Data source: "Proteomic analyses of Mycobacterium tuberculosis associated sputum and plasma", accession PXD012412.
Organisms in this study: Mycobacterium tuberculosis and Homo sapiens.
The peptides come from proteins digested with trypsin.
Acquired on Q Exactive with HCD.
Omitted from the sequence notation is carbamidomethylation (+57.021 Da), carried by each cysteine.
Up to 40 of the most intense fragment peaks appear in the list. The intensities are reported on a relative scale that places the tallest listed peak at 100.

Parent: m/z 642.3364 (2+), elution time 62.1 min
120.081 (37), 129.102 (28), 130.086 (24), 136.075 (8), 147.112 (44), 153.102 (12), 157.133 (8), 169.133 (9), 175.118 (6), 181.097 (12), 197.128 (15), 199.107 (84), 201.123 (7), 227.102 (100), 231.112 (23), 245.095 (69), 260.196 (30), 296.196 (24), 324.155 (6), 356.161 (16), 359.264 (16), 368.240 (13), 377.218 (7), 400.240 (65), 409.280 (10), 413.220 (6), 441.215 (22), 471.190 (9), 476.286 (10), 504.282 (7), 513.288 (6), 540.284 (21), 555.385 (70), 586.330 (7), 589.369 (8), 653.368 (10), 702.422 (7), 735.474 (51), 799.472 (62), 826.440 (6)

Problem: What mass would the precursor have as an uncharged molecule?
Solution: Multiplying (m/z − 1.00728) by 2 gives a neutral mass of 1282.658 Da.

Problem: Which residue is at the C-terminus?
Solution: Lysine [K].

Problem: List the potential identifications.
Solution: [Gln->pyro-Glu]-QFPEPM[Oxidation]PVVLK [99%]

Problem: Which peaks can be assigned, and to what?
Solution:
* 147.11 = y1
* 260.20 = y2
* 359.26 = y3
* 555.39 = y5
* 702.42 = y6
* 799.47 = y7
* 400.24 = y7(2+)
* 513.29 = y9(2+)
* 356.16 = b3
* 129.10 = y1-H2O
* 130.09 = y1-NH3
* 735.47 = y7-CH4SO
* 368.24 = y7-CH4SO(2+)
* 504.28 = y9-H2O(2+)
* 231.11 = a2
* 169.13 = internal PV-CO
* 197.13 = internal PV
* 199.11 = internal PE-CO
* 227.10 = internal PE
* 245.10 = internal PM[Oxidation]
* 296.20 = internal PVV
* 324.16 = internal PEP
* 409.28 = internal PVVL
* 441.22 = internal PM[Oxidation]PV
* 471.19 = internal PEPM[Oxidation]
* 540.28 = internal PM[Oxidation]PVV
* 653.37 = internal PM[Oxidation]PVVL
* 120.08 = imm(F)